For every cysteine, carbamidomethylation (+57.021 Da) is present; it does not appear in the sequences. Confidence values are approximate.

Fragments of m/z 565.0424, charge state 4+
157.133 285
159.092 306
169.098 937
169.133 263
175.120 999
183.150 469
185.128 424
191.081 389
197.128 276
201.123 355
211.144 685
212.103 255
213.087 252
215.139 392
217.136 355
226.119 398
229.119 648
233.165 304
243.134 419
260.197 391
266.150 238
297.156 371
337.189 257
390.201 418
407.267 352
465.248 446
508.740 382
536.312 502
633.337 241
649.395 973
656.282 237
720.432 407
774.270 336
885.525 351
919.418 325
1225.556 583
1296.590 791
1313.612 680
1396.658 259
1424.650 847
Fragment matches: [(260.197, "y(2)+"), (407.267, "y(3)+"), (536.312, "y(4)+"), (649.395, "y(5)+"), (720.432, "y(6)+"), (211.144, "b(2)+"), (1225.556, "b(11)+"), (1296.590, "b(12)+"), (1424.650, "b(13)+"), (183.150, "a(2)+"), (1396.658, "a(13)+"), (390.201, "internal LEF")]
Sequence: LPYGVQADEHDAQLALEFIK
Estimated confidence: 0.90
Chemical formula: C103H157N25O32 | Precursor error: -1.0 ppm | Measured neutral mass: 2256.140 Da | Residues the ladder does not order: L1-P2, Y3-D11, I19-K20

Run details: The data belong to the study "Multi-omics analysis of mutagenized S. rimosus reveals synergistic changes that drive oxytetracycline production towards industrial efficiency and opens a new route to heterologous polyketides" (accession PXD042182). The sample was obtained from Streptomyces rimosus subsp. rimosus. Conditions of this sample: material: cells. Peptides were generated by digestion with trypsin. Run on Q Exactive HF. Peaks come from MaxQuant's processed lists, in which most multiply charged fragments are given as 1+.